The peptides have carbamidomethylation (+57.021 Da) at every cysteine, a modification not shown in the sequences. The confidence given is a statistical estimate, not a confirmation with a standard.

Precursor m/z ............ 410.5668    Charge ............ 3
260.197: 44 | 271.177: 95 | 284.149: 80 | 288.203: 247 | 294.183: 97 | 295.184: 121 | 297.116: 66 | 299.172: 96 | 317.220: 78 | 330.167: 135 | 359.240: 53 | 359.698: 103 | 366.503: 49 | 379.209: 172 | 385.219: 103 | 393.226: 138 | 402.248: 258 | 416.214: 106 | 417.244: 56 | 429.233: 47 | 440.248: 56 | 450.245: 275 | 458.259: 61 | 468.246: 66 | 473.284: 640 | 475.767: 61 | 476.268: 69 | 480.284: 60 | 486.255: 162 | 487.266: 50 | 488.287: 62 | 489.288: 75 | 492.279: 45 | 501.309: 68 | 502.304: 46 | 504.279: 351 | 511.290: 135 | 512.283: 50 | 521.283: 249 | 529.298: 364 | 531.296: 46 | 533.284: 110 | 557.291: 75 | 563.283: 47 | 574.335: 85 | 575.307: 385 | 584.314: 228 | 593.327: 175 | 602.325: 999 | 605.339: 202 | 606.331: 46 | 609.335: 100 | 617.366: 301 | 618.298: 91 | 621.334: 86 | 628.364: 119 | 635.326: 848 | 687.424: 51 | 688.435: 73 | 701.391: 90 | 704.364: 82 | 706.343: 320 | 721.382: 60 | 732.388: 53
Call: AKSELVEANLR [firm]
Mass error: +0.8 ppm | Bond coverage: 6 of 10
Peaks accounted for: 602.325 = y_5; 473.284 = y_4; 529.298 = b_5; 402.248 = y_3; 288.203 = y_2; 584.314 = y_5-H2O; 379.209 = b_7²⁺; 330.167 = internal SEL; 511.290 = b_5-H2O; 628.364 = b_6; 416.214 = b_4; 385.219 = y_3-NH3; 271.177 = y_2-NH3; 701.391 = y_6; 458.259 = internal KSEL; 429.233 = internal SELV
Probably mixed in: ALNAAGFR, charge 2, m/z 410.23; its peaks: 299.172 = b_3; 450.245 = y_4; 521.283 = y_5; 635.326 = y_6

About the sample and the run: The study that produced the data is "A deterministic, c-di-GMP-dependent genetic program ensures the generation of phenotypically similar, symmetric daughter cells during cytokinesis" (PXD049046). The sample was taken from Myxococcus xanthus. Sample conditions: material: cells; treatment: biotin 100 µM and cephalexin 35 µg/ml; time: 4 h; medium: 1% CTT liquid medium; extract: streptavidin enrichment of biotinylated proteins, on-bead tryptic digest. Proteins were cut into peptides with trypsin. Data were collected with HCD fragmentation on Orbitrap Exploris 480.